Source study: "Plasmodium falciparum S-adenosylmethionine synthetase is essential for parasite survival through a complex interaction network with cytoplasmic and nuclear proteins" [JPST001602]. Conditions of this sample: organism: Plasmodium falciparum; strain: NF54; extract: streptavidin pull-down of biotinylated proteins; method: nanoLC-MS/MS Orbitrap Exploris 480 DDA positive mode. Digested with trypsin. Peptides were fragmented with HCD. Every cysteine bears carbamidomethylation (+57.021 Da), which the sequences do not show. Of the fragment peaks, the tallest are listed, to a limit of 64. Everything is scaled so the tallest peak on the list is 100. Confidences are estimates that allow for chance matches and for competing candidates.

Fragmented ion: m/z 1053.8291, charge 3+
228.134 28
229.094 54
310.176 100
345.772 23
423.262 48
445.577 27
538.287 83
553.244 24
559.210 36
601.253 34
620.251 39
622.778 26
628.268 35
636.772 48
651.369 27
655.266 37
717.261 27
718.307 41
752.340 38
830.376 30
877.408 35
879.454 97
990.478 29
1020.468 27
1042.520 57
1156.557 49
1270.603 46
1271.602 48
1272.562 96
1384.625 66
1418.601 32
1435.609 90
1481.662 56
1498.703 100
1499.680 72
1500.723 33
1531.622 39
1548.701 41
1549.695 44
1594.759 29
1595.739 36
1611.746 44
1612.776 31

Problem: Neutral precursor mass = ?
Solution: 3158.465 Da [(m/z − 1.00728) × 3].

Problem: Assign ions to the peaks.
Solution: 1498.703 [y12], 310.176 [y2], 879.454 [y7], 1435.609 [b12], 538.287 [y4], 1042.520 [y8], 1481.662 [y12-NH3], 229.094 [internal-NN], 1156.557 [y9], 636.772 [b11++], 423.262 [y3], 1271.602 [y10 iso1], 1270.603 [y10], 1549.695 [b13 iso1], 718.307 [b12++], 1548.701 [b13], 655.266 [b6-NH3], 559.210 [b5], 628.268 [b11-NH3++], 1418.601 [b12-NH3], 1594.759 [y13-NH3], 228.134 [internal-NI], 651.369 [y5]

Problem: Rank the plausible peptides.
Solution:
1. TNDNNINNKDEYIINNNNYNNIDLYK, probability 99%

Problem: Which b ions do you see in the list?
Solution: b5, b11, b12 and b13.

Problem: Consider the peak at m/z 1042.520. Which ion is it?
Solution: Peak m/z 1042.520 -> y8: the last 8 residues (YNNIDLYK), charge 1+.

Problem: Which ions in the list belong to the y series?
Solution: y2, y3, y4, y5, y7, y8, y9, y10 and y12.